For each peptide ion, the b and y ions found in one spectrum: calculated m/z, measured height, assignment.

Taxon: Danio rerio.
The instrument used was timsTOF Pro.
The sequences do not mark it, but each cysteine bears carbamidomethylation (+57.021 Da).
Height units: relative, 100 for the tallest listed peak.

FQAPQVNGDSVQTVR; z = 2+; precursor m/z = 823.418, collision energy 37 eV
274.187 74 y2+
276.134 93 b2+
347.171 100 b3+
375.235 58 y3+
503.294 80 y4+
572.283 42 b5+
602.362 30 y5+
671.351 24 b6+
689.394 25 y6+
785.394 39 b7+
804.421 38 y7+
861.442 42 y8+
957.442 44 b9+
975.485 11 y9+
1074.554 24 y10+
1143.543 24 b11+
1299.665 32 y12+
1370.702 25 y13+

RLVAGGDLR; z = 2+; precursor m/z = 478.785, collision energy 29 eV
270.192 10 b2+
288.203 74 y2+
369.261 10 b3+
440.298 11 b4+
497.319 14 b5+
517.273 9 y5+
554.341 8 b6+
588.310 10 y6+
669.368 100 b7+
687.378 14 y7+
782.452 2 b8+
800.462 21 y8+

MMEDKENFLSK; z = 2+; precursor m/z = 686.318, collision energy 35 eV
234.145 33 y2+
263.088 100 b2+
347.229 43 y3+
392.131 70 b3+
494.297 82 y4+
507.158 74 b4+
608.340 30 y5+
635.253 39 b5+
737.383 47 y6+
764.295 51 b6+
865.478 53 y7+
878.338 54 b7+
980.505 14 y8+
1025.407 53 b8+
1109.547 42 y9+
1138.491 32 b9+
1225.523 59 b10+
1240.588 30 y10+

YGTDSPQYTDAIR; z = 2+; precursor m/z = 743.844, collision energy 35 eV
221.092 20 b2+
322.140 100 b3+
437.167 70 b4+
474.267 52 y4+
524.199 91 b5+
575.315 20 y5+
738.378 52 y6+
866.437 74 y7+
963.489 39 y8+
1050.521 24 y9+
1323.618 22 y12+